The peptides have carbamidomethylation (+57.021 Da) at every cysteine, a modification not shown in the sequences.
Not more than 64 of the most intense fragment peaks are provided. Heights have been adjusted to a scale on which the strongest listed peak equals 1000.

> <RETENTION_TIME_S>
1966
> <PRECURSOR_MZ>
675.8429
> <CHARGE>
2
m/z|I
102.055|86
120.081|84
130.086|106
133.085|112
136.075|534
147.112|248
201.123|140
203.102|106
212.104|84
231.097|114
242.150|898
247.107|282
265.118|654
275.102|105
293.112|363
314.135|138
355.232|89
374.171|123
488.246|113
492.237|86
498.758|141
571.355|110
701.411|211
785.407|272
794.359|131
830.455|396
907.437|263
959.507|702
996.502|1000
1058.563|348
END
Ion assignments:
147.112	y1
701.411	y6
830.455	y7
959.507	y8
1058.563	y9
293.112	b2
130.086	y1-NH3
275.102	b2-H2O
374.171	b3-H2O
102.055	a1
265.118	a2
136.075	imm Y
Top candidate: EYVEENLDLVK, very strong, 99%
Formula: C60H95N13O22
Monoisotopic mass: 1349.6715 Da
Precursor error: -0.2 ppm
Matched intensity: 48%
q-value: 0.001
Protein: C-1-tetrahydrofolate synthase, cytoplasmic (NEZAVI_LOCUS4394, A0A9P0EES2)
Location: 759-769

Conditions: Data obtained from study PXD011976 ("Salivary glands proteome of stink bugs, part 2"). The specimen is from Nezara viridula. The sample: material: salivary glands; sex and stage: mature female; extract: soluble protein extract, trypsin digest. Peptides were produced with trypsin as the protease. Tandem mass spectra were obtained on Q Exactive Plus.